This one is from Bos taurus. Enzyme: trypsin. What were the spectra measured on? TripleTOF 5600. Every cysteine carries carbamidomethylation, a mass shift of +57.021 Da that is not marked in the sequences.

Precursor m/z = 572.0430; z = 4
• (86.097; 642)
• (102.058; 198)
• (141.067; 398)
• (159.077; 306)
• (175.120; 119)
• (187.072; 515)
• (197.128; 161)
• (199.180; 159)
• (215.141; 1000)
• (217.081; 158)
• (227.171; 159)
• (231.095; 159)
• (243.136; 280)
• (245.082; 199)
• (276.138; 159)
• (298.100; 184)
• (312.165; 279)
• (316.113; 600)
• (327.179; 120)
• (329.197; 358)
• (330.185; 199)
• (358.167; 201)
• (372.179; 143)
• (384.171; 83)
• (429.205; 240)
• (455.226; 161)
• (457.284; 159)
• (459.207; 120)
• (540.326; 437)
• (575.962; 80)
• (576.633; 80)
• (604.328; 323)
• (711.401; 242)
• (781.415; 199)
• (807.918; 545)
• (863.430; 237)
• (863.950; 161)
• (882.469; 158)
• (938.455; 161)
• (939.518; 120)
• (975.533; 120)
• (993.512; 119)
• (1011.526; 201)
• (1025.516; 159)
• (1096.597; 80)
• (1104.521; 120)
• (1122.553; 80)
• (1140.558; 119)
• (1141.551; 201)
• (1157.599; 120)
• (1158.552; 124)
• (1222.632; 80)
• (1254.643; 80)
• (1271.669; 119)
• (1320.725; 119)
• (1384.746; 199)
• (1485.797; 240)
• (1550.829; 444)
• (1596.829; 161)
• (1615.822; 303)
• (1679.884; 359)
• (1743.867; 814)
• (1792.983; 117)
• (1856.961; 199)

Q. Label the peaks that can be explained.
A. y1 +R (175.120), y3 +PG (329.197), y4 +K (457.284), y5 +M[+15.9949] (604.328), y10 (1158.552), y11 +L (1271.669), y12 +L (1384.746), y13 +T (1485.797), y14^2 +E (807.918), y15 +E (1743.867), y16 +L (1856.961), b2 +AD (187.072), b3 +E (316.113), b4 +I (429.205), y3-NH3 (312.165), y5-CH4SO (540.326), y10-H2O (1140.558), y10-NH3 (1141.551), y11-NH3 (1254.643), y14-CH4SO (1550.829), y14-H2O (1596.829), y15-CH4SO (1679.884), y15-H2O^2 (863.430), b3-H2O (298.100), a2 (159.077), int(TL-H2O) (197.128), int(TL) (215.141), int(EI) (243.136), int(M[+15.9949]K) (276.138), int(LEE) (372.179), immonium L/I (86.097)

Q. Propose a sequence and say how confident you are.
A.
  ADEILEETLLRGPEDM[+15.9949]KPGR - high